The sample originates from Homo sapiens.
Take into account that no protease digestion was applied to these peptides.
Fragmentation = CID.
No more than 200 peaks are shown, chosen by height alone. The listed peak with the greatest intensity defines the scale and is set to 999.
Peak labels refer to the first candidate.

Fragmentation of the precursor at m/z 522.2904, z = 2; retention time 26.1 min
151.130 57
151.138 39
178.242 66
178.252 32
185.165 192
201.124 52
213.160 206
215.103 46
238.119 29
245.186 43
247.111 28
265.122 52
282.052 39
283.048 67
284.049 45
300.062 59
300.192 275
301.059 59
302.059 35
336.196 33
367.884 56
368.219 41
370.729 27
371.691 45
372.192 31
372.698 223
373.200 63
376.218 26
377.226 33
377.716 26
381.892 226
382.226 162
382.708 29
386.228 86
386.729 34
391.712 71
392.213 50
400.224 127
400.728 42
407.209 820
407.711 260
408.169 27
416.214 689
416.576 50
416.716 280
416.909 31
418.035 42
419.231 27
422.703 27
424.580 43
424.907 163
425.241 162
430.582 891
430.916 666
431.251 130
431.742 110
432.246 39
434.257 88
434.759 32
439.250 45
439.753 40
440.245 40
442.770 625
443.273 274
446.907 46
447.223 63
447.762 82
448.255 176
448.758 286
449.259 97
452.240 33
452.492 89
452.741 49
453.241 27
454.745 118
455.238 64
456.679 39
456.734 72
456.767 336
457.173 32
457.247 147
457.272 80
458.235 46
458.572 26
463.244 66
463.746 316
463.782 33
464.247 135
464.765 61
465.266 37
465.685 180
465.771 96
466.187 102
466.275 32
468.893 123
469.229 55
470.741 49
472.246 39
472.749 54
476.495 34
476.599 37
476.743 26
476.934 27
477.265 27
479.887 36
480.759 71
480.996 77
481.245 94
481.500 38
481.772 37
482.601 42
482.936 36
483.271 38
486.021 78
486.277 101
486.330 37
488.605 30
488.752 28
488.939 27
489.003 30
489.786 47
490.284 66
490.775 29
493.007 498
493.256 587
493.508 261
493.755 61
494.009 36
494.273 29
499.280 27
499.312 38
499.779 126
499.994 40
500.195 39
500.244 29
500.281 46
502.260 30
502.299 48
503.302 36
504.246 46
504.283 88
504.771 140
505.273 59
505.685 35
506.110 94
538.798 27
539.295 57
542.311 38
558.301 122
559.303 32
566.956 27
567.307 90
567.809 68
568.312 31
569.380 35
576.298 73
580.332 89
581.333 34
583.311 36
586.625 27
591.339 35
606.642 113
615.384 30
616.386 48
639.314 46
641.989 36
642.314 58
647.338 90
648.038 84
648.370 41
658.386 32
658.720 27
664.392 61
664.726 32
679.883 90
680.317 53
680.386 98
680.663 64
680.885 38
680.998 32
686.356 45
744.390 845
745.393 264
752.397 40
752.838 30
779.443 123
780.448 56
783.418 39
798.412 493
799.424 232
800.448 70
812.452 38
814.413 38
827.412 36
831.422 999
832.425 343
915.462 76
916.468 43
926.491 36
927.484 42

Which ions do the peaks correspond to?
576.298 y5, 647.338 y6, 744.390 y7, 372.698 y7^2, 831.422 y8, 416.214 y8^2, 213.160 b2, 300.192 b3, 583.311 b6, 812.452 b8, 926.491 b9, 215.103 y2-NH3, 407.209 y8-H2O^2, 927.484 y9-NH3, 454.745 b9-H2O^2, 455.238 b9-NH3^2, 185.165 a2, 373.200 y7^2 iso1, 407.711 y8-H2O^2 iso1, 416.716 y8^2 iso1, 745.393 y7 iso1, 832.425 y8 iso1

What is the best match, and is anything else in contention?
VLSPADKTNV
Match probability: 0.99
Competing matches: none
Probable co-eluting peptide: KYISGPHEL, charge 2, m/z 522.28; its peaks: 639.314 y6, 752.397 y7, 783.418 b7, 915.462 y8